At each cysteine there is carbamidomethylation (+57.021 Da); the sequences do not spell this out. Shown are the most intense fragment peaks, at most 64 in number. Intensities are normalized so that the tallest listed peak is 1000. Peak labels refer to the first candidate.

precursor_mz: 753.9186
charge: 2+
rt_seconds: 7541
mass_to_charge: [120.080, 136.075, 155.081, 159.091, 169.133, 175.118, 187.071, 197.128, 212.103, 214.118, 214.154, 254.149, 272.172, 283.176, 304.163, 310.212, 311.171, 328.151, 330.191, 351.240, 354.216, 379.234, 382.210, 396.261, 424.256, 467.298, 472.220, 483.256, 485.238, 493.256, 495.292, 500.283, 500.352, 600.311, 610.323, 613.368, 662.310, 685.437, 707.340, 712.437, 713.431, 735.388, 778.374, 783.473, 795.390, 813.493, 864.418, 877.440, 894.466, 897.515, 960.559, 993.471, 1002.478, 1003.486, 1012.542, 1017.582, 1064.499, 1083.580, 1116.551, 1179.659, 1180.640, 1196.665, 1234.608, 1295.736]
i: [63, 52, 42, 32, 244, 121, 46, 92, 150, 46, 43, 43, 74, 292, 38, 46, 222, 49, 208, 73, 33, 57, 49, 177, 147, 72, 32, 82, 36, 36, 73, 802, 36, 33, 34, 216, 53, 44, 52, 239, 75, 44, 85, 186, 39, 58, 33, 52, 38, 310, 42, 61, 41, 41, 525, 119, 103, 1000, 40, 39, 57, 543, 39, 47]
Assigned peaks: 175.12 -> y1, 304.16 -> y2, 500.28 -> y4, 613.37 -> y5, 712.44 -> y6, 783.47 -> y7, 897.52 -> y8, 1012.54 -> y9, 1083.58 -> y10, 1196.67 -> y11, 1295.74 -> y12, 212.10 -> b3, 311.17 -> b4, 424.26 -> b5, 495.29 -> b6, 610.32 -> b7, 894.47 -> b10, 483.26 -> y4-NH3, 707.34 -> b8-NH3, 778.37 -> b9-NH3, 877.44 -> b10-NH3, 283.18 -> a4, 396.26 -> a5, 467.30 -> a6, 155.08 -> internal-GP, 169.13 -> internal-PV-CO, 187.07 -> internal-AD, 197.13 -> internal-PV, 254.15 -> internal-GPV, 310.21 -> internal-PVL
Possible sequences: {"GGPVLADNAVIPVER": 0.99}
Mods: none
Chemical formula: C66H111N19O21
Monoisotopic mass: 1505.8202 Da
Precursor mass error: +1.6 ppm
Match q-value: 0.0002
Protein: Mce-family protein Mce1D (mce1D, O07416)
Protein's organism: Mycobacterium tuberculosis

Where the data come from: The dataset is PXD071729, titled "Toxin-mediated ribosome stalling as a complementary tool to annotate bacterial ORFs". Taxon: Mycobacterium tuberculosis H37Rv. For digestion, trypsin was used. Spectra were acquired on Orbitrap Eclipse.